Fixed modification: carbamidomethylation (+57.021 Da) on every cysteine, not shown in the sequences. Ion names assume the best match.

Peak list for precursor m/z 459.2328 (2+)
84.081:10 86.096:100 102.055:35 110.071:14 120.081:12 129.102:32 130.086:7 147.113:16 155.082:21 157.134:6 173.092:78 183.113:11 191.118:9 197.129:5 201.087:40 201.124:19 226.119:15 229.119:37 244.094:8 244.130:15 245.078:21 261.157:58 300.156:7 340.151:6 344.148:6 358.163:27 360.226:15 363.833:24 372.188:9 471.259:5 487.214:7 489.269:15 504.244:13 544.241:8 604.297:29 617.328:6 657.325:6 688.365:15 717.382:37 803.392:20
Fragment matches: y(1) = 147.113, y(2) = 261.157, y(3) = 360.226, y(4) = 489.269, y(5) = 604.297, y(6) = 717.382, b(2) = 201.087, y(1)-H2O = 129.102, y(1)-NH3 = 130.086, y(2)-NH3 = 244.130, y(4)-H2O = 471.259, a(2) = 173.092, int(LD-CO) = 201.124, int(LD) = 229.119, int(DE) = 245.078, int(ELD-H2O) = 340.151, int(DEV) = 344.148, int(ELD) = 358.163, K-NH3 immonium = 84.081, L/I immonium = 86.096, E immonium = 102.055
Ranked matches: {"AELDEVNK": "firm, 99%"}
PTMs: none | Molecular formula: C38H64N10O16 | Calculated mass: 916.4502 Da | Matched intensity: 74% | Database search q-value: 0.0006 | Protein's organism: Homo sapiens | Precursor neutral mass: 916.451 Da

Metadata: The sample comes from Homo sapiens. Conditions of this sample: strain: HEK293T; material: cells; treatment: insulin; dose: 100 nM; time: 30 min; extract: anti-FLAG immunoprecipitation. Proteins were cut into peptides with trypsin. Acquisition instrument: Orbitrap Fusion Lumos. Charge deconvolution was applied to those fragments whose charge was readable.